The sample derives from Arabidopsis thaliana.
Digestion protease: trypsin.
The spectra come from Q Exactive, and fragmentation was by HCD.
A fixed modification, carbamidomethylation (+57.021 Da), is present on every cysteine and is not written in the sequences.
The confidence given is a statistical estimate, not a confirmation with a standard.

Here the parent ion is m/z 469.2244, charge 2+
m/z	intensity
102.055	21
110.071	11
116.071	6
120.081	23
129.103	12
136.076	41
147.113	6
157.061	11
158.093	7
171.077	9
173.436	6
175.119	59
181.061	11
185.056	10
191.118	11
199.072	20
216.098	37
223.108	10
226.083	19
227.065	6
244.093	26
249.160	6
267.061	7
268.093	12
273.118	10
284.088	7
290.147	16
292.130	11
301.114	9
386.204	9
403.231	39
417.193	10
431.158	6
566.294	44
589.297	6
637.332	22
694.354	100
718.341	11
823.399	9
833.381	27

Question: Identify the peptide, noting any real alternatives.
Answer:
  NEGAYLDR: near certain

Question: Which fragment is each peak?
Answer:
y6	694.354
y1	175.119
y4	566.294
Imm-Y	136.076
y3	403.231
a2	216.098
b2	244.093
y5	637.332
Imm-E	102.055
b2-H2O	226.083
y2	290.147
GAY internal	292.130
a3	273.118
b3	301.114
y3-NH3	386.204
y7	823.399
b3-NH3	284.088
y1-NH3	158.093
b2-NH3	227.065

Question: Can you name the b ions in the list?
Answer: b2 and b3.

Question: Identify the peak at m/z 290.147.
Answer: What appears at m/z 290.147 is y2, namely the last 2 residues (DR), charge 1+.

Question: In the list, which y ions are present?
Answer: y1, y2, y3, y4, y5, y6 and y7.